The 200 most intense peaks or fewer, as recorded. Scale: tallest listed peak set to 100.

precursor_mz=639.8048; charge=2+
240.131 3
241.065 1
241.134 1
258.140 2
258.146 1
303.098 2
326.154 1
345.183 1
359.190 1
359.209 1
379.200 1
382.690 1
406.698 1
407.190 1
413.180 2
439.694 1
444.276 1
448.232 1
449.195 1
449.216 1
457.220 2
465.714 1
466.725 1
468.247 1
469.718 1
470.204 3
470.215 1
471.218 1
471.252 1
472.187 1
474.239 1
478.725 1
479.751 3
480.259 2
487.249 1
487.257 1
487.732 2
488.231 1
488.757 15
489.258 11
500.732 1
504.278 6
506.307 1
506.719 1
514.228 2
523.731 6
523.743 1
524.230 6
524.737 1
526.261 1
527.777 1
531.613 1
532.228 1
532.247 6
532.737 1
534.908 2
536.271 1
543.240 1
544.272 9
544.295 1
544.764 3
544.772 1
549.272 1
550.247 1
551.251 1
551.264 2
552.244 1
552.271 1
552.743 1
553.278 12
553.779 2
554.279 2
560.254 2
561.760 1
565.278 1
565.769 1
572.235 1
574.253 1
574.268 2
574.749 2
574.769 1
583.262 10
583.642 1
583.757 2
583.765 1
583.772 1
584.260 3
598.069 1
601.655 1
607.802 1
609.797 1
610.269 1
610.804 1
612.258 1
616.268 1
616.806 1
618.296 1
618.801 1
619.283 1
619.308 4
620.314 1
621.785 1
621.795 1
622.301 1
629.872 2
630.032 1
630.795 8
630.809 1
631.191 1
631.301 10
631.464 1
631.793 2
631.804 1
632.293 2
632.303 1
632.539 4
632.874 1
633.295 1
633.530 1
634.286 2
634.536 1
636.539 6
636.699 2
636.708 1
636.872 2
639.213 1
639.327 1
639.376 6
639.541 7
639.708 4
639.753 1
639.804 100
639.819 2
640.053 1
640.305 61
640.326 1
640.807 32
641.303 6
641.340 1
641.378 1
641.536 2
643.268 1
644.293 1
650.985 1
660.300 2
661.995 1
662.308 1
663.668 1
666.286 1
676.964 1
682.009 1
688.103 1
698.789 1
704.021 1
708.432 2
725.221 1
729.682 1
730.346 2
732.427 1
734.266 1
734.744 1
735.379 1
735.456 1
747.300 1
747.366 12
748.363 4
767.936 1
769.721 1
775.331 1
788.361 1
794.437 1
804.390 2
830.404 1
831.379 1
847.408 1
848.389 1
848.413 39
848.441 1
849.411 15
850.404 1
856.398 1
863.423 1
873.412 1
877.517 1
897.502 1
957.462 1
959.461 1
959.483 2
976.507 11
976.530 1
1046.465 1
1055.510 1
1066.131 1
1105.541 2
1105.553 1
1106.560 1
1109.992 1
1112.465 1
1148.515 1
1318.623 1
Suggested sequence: [Acetyl]-MEKTQDRDTL (very strong, 99%)
Chemical formula: C51H87N15O21S | Mass error: +2.3 ppm | Explained intensity: 67% | Bond coverage: 8 of 9 | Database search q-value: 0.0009 | Source protein: F-box only protein 50 (Nccrp1, G3X9C2) | Organism: Mus musculus | Order not fixed by the main ion series: R7-D8
Labelled peaks: 639.804 = prec(2+) | 640.305 = prec(2+) isotope | 848.413 = y7 | 640.807 = prec(2+) 2nd isotope | 849.411 = y7 isotope | 488.757 = y8(2+) | 553.278 = y9(2+) | 747.366 = y6 | 489.258 = y8(2+) isotope | 976.507 = y8 | 631.301 = prec-17(2+) | 544.272 = y9-18(2+) | 630.795 = prec-18(2+) | 524.230 = b8(2+) isotope | 504.278 = y4 | 641.303 = prec(2+) 3rd isotope | 532.247 = b4 | 523.731 = b8(2+) | 748.363 = y6 isotope | 619.308 = y5 | 479.751 = y8-18(2+) | 544.764 = y9-17(2+) | 553.779 = y9(2+) isotope | 554.279 = y9(2+) 2nd isotope | 514.228 = b4-18 | 303.098 = b2 | 457.220 = b7-18(2+) | 730.346 = y6-17 | 660.300 = b5 | 1105.541 = y9 | 959.483 = y8-17 | 413.180 = b3-18 | 831.379 = y7-17 | 574.253 = b9(2+) | 631.804 = prec-17(2+) isotope | 620.314 = y5 isotope | 544.772 = y9-18(2+) isotope | 830.404 = y7-18 | 487.249 = y4-17 | 258.146 = int(EK) | 632.303 = a5 | 775.331 = b6 | 1046.465 = b8 | 643.268 = b5-17 | 359.190 = int(EKT)

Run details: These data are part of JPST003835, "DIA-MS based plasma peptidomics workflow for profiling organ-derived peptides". Material from Mus musculus was analysed. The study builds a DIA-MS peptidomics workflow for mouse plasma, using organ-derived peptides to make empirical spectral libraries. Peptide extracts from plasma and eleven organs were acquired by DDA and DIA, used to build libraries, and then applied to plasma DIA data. Sample details: material: kidney; extract: endogenous peptide extract. Data were acquired on peptides that had not been treated with a protease. MS used: timsTOF HT.